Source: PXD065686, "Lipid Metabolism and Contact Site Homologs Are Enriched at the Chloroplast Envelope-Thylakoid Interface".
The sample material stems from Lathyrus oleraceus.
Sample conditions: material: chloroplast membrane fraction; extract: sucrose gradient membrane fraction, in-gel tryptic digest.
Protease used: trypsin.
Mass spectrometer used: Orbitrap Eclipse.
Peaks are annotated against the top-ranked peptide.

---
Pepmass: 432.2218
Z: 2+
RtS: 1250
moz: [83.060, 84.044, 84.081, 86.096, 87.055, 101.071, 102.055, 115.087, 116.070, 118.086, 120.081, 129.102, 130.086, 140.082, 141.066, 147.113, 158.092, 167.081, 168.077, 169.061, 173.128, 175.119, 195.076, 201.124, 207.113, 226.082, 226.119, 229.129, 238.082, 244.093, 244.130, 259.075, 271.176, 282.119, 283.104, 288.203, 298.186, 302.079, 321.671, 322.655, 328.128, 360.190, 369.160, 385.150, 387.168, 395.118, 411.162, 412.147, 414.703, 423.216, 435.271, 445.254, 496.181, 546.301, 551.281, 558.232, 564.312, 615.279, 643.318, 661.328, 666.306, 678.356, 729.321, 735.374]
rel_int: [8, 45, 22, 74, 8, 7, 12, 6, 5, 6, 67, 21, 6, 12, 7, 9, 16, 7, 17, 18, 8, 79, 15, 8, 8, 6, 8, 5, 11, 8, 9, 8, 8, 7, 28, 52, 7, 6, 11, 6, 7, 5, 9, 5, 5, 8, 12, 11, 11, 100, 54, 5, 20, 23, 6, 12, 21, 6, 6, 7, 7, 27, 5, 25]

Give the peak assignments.
175.119 y1, 288.203 y2, 435.271 y3, 564.312 y4, 678.356 y5, 735.374 y6, 271.176 y2-NH3, 546.301 y4-H2O, 661.328 y5-NH3, 168.077 b2-H2O, 169.061 b2-NH3, 282.119 b3-H2O, 283.104 b3-NH3, 411.162 b4-H2O, 412.147 b4-NH3, 558.232 b5-H2O, 101.071 a1, 158.092 a2, 423.216 precursor-H2O++, 226.082 internal NE-H2O, 244.093 internal NE, 84.044 immonium E-H2O, 86.096 immonium L/I, 87.055 immonium N, 102.055 immonium E, 120.081 immonium F

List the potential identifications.
1. QGNEFIR - very high